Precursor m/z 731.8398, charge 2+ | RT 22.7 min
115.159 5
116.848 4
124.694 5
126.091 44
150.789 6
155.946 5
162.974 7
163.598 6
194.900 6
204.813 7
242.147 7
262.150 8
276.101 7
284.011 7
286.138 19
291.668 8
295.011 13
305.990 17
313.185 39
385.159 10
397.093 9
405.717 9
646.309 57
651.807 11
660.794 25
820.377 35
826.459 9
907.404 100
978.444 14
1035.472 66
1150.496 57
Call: (ac)-AAKDGASSSPESASR
Estimated confidence: confident, 98%
Modifications: acetylation on the N-terminus; Theoretical neutral mass: 1461.6696 Da; Precursor mass error: -3.1 ppm; Cleavages seen: 7 of 14; Organism: Homo sapiens; Observed mass: 1461.665 Da; Order taken from the database: A1-K3, P10-A13, S14-R15
Peak labels:
* 262.150 = y2
* 313.185 = b3
* 646.309 = y6
* 820.377 = y8
* 907.404 = y9
* 978.444 = y10
* 1035.472 = y11
* 1150.496 = y12

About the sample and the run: Material from Homo sapiens was analysed. Enzymatic digestion was performed using trypsin. Peptide fragmentation: HCD.